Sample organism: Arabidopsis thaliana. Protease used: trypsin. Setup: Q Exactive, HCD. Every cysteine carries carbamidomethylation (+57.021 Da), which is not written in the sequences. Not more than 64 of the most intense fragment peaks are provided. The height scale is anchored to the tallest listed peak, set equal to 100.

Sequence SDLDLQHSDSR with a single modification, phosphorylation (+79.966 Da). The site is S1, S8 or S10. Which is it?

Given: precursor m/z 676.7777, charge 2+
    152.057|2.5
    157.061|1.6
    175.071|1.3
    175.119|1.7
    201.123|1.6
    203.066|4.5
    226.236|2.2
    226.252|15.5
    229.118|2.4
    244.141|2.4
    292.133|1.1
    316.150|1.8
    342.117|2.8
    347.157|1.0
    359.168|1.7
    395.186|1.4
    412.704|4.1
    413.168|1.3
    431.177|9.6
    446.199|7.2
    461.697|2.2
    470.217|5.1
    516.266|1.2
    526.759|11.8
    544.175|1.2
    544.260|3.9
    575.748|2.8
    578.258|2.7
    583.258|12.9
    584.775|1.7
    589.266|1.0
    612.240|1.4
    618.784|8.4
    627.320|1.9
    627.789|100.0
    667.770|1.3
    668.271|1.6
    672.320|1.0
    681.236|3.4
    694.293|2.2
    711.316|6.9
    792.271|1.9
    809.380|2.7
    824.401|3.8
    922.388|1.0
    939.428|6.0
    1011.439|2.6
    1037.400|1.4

The site is S10, that is, SDLDLQHSDS(ph)R. For y2 at 342.117 and b9 at 1011.439, S10 gives a match and placement on S8 gives none. b2 at 203.066, b4 at 431.177 and b5 at 544.260: consistent with S10, not with S1.

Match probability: 99%
Annotation:
a2 175.071
y1 175.119
int(DL-CO) 201.123
b2 203.066
int(DL) 229.118
y2-H3PO4 244.141
y5-H3PO4++ 292.133
b3 316.150
y2 342.117
y3-H3PO4 359.168
y7-H3PO4++ 412.704
b4-H2O 413.168
b4 431.177
y4-H3PO4 446.199
y7++ 461.697
y8-H3PO4++ 470.217
a5 516.266
y9-H3PO4++ 526.759
y4 544.175
b5 544.260
y9++ 575.748
y5-H3PO4 583.258
p-H3PO4++ 627.789
p-H2O++ 667.770
p-H2O++ 13C 668.271
b6 672.320
y5 681.236
y6-H3PO4 711.316
y6-NH3 792.271
b7 809.380
y7-H3PO4 824.401
y8-H3PO4 939.428
b9 1011.439
y8 1037.400